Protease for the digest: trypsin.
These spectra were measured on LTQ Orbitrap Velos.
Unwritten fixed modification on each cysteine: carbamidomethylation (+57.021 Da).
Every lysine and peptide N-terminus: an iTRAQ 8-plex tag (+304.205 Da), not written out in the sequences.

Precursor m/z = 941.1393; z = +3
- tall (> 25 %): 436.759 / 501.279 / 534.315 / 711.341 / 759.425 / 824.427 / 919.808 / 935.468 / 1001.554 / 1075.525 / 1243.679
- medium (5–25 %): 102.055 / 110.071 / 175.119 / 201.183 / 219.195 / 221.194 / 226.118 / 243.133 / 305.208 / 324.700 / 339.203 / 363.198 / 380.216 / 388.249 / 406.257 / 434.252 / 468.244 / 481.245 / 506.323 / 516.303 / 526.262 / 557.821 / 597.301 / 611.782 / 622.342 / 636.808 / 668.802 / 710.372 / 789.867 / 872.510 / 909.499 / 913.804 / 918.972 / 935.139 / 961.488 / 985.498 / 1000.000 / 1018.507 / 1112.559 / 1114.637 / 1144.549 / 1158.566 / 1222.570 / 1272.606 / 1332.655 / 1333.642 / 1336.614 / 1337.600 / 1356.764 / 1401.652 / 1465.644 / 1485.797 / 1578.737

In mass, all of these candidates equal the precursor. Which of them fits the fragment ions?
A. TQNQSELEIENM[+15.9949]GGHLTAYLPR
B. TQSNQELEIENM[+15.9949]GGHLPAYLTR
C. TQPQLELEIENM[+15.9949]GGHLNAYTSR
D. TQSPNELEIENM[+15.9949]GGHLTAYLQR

C, peptide TQPQLELEIENM[+15.9949]GGHLNAYTSR.

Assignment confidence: 99%
Peak labels:
534.315  b2
1243.679  b8
711.341  y6
1001.554  b6
1075.525  y10
919.808  p-CH4SO³⁺
824.427  y7
759.425  b4
935.468  p-NH3³⁺
1272.606  y12-CH4SO
406.257  b1
243.133  internal LE
1401.652  y13-CH4SO
1114.637  b7
363.198  y3
468.244  internal PQLE
597.301  y5
872.510  b5
961.488  y8
226.118  internal QP
1356.764  b9
175.119  y1
526.262  y4
516.303  b2-H2O
1465.644  y13
481.245  y8²⁺
1336.614  y12
710.372  internal PQLELE
1158.566  y11-CH4SO
1018.507  y9
668.802  y12²⁺
506.323  a2
1144.549  y20²⁺
789.867  y14²⁺
102.055  immonium E
1485.797  b10
935.139  p-H2O³⁺
1578.737  y14
339.203  internal PQL
611.782  y11²⁺
1222.570  y11
636.808  y12-CH4SO²⁺
110.071  immonium H